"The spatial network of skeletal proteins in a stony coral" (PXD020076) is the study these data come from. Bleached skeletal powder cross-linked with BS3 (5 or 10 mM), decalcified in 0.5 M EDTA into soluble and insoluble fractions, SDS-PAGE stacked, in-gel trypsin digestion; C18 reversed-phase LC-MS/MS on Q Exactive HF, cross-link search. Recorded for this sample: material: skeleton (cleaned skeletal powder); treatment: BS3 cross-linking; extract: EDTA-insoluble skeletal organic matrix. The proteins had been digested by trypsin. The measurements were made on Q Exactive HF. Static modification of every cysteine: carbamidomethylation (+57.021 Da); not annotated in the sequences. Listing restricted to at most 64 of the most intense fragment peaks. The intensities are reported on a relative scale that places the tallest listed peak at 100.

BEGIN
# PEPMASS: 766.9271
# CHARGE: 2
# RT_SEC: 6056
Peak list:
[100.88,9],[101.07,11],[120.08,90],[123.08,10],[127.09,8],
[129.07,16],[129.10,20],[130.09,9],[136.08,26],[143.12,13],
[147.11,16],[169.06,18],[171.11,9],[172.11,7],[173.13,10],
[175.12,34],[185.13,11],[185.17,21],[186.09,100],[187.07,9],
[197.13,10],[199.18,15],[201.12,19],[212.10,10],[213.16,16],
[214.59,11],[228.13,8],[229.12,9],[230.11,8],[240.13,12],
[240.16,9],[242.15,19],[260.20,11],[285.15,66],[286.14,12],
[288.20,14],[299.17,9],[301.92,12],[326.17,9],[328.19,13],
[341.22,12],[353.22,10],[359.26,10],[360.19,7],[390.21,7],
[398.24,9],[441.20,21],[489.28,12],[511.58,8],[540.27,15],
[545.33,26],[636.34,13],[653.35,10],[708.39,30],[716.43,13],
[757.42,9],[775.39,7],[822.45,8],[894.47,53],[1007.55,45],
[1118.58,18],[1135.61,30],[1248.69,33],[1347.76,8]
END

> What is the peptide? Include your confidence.
GQVLQLWYGEVLK
P(correct): 0.99

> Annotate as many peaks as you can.
101.07 Q immonium; 129.10 y1-H2O; 130.09 y1-NH3; 136.08 Y immonium; 147.11 y1; 169.06 b2-NH3; 185.17 internal-VL-CO; 186.09 b2; 187.07 internal-GE; 201.12 internal-EV-CO; 213.16 internal-VL; 228.13 internal-QV; 229.12 internal-EV; 242.15 internal-LQ; 260.20 y2; 285.15 b3; 286.14 internal-GEV; 341.22 internal-QVL; 359.26 y3; 398.24 b4; 545.33 y5; 708.39 y6; 894.47 y7; 1007.55 y8; 1118.58 y9-NH3; 1135.61 y9; 1248.69 y10; 1347.76 y11

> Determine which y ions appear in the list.
y1, y2, y3, y5, y6, y7, y8, y9, y10 and y11.

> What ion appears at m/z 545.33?
Peak at m/z 545.33, assigned y5: the last 5 residues (GEVLK), charge 1+.

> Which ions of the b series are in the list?
b2, b3 and b4.